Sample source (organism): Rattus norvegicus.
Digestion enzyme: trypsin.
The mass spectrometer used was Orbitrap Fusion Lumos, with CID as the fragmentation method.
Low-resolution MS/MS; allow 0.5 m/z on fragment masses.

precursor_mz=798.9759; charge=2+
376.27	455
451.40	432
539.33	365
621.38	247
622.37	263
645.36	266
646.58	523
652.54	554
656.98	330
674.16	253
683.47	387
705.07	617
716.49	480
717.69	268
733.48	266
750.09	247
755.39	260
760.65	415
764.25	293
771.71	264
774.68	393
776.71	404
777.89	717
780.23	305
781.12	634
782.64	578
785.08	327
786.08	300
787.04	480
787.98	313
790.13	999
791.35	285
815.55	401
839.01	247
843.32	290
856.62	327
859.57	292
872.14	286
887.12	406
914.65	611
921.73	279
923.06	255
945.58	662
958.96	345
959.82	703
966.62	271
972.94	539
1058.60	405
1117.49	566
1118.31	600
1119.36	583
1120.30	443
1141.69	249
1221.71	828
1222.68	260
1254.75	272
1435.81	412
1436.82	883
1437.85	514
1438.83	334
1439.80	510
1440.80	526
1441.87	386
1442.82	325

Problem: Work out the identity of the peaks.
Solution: 683.47 [y6] | 782.64 [y7 +V] | 945.58 [y8 +Y] | 1058.60 [y9 +I] | 1221.71 [y10 +Y] | 376.27 [b1 +(tmtpro)-A] | 539.33 [b2 +Y] | 652.54 [b3 +I] | 815.55 [b4 +Y] | 914.65 [b5 +V] | 1141.69 [b7 +VQ] | 1254.75 [b8 +L] | 790.13 [precursor-H2O(2+)] | 1222.68 [y10+i]

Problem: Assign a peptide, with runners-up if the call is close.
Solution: (tmtpro)-AYIYVVQLPAR
Estimated probability: 99%
Alternatives: none in contention

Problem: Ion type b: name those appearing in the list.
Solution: b1, b2, b3, b4, b5, b7 and b8.

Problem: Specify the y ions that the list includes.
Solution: y6, y7, y8, y9 and y10.

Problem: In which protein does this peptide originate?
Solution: Neural cell adhesion molecule L1 (L1cam, Q05695), residues 416 to 426; it is shared, with other genes numbering 1.

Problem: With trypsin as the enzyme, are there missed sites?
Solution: None were missed.